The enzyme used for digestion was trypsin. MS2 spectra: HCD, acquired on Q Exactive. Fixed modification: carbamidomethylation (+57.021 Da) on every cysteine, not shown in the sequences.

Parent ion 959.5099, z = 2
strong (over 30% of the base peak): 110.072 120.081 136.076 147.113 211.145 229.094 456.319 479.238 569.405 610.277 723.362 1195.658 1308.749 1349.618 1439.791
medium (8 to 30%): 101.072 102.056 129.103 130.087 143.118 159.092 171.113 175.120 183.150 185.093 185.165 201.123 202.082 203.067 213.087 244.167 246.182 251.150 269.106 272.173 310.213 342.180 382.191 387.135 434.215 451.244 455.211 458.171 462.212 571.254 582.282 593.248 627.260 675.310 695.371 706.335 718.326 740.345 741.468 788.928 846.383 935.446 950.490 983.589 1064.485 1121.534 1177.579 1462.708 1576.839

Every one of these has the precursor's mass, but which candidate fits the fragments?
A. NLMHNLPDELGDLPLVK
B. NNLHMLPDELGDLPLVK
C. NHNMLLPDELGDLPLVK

B, sequence NNLHMLPDELGDLPLVK. Matched b and y ions by option: 15 for A, 21 for B and 15 for C.

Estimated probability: 99%
Peak labels: 147.11: y1, 246.18: y2, 456.32: y4, 569.41: y5, 983.59: y9, 1195.66: y11, 1308.75: y12, 1439.79: y13, 1576.84: y14, 788.93: y14(2+), 229.09: b2, 342.18: b3, 479.24: b4, 610.28: b5, 723.36: b6, 935.45: b8, 1064.49: b9, 1177.58: b10, 1349.62: b12, 675.31: b12(2+), 1462.71: b13, 129.10: y1-H2O, 130.09: y1-NH3, 462.21: b4-NH3, 593.25: b5-NH3, 706.34: b6-NH3, 451.24: a4, 582.28: a5, 695.37: a6, 143.12: internal LG-CO, 171.11: internal LG, 183.15: internal LP-CO, 185.09: internal PD-CO, 211.15: internal LP, 213.09: internal PD, 251.15: internal LH, 269.11: internal HM, 310.21: internal PLV, 382.19: internal LHM, 455.21: internal LPDE, 627.26: internal PDELGD, 102.06: Imm-E, 110.07: Imm-H